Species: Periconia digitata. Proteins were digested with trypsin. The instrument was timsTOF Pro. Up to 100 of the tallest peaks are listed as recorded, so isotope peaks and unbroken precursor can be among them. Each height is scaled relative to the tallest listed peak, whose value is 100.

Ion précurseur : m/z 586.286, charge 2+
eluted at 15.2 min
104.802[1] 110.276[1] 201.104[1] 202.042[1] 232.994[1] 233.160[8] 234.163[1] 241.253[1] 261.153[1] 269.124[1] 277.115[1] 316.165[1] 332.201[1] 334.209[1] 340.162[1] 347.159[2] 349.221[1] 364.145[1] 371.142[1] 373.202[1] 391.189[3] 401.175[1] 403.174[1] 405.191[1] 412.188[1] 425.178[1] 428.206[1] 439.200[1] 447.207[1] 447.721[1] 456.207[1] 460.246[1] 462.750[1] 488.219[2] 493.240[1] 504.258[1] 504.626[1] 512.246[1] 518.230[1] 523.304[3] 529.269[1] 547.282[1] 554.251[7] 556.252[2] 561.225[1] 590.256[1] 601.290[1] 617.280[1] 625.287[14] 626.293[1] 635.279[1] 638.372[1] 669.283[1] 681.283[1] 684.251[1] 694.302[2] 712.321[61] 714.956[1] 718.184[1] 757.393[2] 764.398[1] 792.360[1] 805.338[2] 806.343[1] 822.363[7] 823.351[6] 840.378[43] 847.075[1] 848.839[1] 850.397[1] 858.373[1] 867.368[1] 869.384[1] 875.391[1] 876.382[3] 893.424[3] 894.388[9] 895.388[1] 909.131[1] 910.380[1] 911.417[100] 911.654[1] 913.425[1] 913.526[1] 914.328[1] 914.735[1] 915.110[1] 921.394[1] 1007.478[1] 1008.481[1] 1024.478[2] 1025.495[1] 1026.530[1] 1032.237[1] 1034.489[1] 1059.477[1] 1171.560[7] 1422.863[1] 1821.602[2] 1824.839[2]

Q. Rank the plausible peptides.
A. FIAQSAYESR, 0.99

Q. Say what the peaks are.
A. a2 at 233.160 | a2 isotope at 234.163 | b2 at 261.153 | int AYE at 364.145 | y3 at 391.189 | y8-H2O++ at 447.207 | y8++ at 456.207 | b4 at 460.246 | b5-H2O at 529.269 | b5 at 547.282 | y4 at 554.251 | b6-NH3 at 601.290 | y5 at 625.287 | y5 isotope at 626.293 | y6-H2O at 694.302 | y6 at 712.321 | y7-H2O at 822.363 | y7-NH3 at 823.351 | y7 at 840.378 | y8-NH3 at 894.388 | y8-NH3 isotope at 895.388 | y8 at 911.417 | y9-NH3 at 1007.478 | y9-NH3 isotope at 1008.481 | p at 1171.560

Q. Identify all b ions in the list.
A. b2, b4 and b5.

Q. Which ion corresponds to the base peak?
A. Ion: y8. m/z: 911.417. Corresponds to the last 8 residues (AQSAYESR), charge 1+.

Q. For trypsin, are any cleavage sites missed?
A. The peptide contains none.

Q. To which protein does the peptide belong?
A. Vacuolar proton pump subunit B (PDIGIT_LOCUS1284, A0A9W4U5X3), residues 434 to 443.